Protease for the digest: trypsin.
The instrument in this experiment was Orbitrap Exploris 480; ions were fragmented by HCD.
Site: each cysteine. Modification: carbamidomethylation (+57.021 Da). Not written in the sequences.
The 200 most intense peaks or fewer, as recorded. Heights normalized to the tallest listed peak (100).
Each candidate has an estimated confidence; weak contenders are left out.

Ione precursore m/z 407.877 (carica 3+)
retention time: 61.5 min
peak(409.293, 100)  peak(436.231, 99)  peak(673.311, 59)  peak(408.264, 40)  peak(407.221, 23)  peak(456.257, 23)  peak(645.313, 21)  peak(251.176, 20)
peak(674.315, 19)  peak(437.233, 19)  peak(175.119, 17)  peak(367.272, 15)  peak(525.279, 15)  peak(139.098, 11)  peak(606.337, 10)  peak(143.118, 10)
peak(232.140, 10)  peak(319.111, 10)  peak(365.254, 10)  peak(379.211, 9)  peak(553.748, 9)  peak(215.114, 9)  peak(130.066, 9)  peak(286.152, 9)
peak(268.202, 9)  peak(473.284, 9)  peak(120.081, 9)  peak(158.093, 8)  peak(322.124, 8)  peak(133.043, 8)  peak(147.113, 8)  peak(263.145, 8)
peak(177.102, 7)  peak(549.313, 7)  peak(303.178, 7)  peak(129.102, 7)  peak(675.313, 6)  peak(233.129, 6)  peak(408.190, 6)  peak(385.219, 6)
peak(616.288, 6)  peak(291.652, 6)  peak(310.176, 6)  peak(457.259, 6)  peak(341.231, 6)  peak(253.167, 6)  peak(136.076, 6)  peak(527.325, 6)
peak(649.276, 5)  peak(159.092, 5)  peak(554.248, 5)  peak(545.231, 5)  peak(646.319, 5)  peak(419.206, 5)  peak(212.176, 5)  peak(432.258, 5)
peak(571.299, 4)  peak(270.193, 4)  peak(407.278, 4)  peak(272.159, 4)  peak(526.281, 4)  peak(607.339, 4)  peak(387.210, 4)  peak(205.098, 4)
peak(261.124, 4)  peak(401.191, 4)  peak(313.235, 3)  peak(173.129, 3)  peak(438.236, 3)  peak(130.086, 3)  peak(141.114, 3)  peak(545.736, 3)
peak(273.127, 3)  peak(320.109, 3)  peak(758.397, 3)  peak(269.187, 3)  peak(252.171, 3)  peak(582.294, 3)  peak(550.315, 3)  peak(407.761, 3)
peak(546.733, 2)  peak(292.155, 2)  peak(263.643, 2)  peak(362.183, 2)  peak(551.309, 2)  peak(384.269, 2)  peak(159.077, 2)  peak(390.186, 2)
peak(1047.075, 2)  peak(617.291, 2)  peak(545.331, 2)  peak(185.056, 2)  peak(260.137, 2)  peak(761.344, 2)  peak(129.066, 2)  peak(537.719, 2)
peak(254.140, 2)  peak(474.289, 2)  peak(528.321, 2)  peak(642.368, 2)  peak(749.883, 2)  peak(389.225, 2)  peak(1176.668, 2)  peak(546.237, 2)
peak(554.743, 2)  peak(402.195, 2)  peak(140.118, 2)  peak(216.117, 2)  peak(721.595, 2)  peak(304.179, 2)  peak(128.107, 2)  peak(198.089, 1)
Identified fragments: y1 at 175.119 | y2 at 232.140 | y3 at 379.211 | y4 at 436.231 | y5 at 549.313 | y6 at 606.337 | b2 at 270.193 | b3 at 341.231 | b4 at 456.257 | b5 at 616.288 | b6 at 673.311 | y1-17 at 158.093 | y2-17 at 215.114 | y3-17 at 362.183 | y4-17 at 419.206 | b2-17 at 253.167 | a3 at 313.235 | a6 at 645.313 | int GF-28 at 177.102 | int GF at 205.098 | immonium F at 120.081 | immonium C(cam) at 133.043 | y2-17+i at 216.117 | y4+i at 437.233 | y4+2i at 438.236 | b4+i at 457.259 | y5+i at 550.315 | y6+i at 607.339 | b5+i at 617.291 | a6+i at 646.319 | b6+i at 674.315 | b6+2i at 675.313
Peptide call: RLADCGIGFGR - near certain, 99%
Modifications: only the fixed ones; Elemental formula: C51H84N18O15S; Monoisotopic mass: 1220.6084 Da; Intensity explained: 44%; Bonds covered: 9 of 10; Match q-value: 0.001; Observed mass: 1220.609 Da; Order not shown by the fragments: R1-L2